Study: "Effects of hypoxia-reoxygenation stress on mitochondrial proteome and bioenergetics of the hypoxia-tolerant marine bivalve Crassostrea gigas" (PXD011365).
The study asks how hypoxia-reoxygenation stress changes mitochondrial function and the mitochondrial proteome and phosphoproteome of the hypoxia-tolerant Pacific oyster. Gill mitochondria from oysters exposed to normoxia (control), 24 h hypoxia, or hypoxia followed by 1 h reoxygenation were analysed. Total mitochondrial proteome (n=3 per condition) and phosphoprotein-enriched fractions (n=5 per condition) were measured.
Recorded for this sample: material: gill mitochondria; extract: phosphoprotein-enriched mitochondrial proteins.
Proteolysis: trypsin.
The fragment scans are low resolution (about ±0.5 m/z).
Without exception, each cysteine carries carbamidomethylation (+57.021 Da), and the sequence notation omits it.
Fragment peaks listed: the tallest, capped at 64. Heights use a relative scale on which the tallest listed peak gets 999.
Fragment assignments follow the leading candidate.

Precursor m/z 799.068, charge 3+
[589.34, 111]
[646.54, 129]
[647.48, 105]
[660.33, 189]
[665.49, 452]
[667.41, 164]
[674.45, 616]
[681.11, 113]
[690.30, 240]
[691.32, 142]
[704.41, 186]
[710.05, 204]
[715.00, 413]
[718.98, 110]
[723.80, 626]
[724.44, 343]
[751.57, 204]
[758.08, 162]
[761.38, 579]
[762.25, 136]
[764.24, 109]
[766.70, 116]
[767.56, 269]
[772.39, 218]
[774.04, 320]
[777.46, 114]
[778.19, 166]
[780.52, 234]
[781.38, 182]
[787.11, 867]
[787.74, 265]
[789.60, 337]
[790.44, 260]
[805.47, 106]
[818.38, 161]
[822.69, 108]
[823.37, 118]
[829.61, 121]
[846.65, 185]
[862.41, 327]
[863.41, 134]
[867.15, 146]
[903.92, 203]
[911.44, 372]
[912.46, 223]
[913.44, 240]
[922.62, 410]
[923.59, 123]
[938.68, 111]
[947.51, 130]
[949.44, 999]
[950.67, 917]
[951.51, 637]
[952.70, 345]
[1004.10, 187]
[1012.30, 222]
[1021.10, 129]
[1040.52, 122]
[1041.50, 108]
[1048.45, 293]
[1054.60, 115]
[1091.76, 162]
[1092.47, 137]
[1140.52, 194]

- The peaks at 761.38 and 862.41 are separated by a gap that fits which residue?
  The distance between the peaks is 101.03, which fits the residue mass of threonine (T), 101.05.

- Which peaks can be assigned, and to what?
  589.34 [y5], 704.41 [y6], 761.38 [y7], 862.41 [y8], 949.44 [y9], 1048.45 [y10], 1040.52 [b9], 674.45 [b12 2+], 723.80 [b13 2+], 846.65 [b16 2+], 903.92 [b17 2+], 947.51 [b18 2+], 1004.10 [b19 2+], 1054.60 [b20 2+], 715.00 [b13-H2O 2+], 913.44 [a8], 767.56 [b14 2+ or y15-H2O 2+], 762.25 [y7 13C], 863.41 [y8 13C]

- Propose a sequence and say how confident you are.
  VLCGEREPVGSYVSTGDSLTLR
Confidence: secure, 99%
Next best: none in contention

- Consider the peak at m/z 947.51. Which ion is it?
  m/z 947.51 = b18 2+; the first 18 residues (VLCGEREPVGSYVSTGDS), charge 2+.

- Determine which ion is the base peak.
  m/z 949.44 is labelled y9, which refers to the last 9 residues (STGDSLTLR), charge 1+.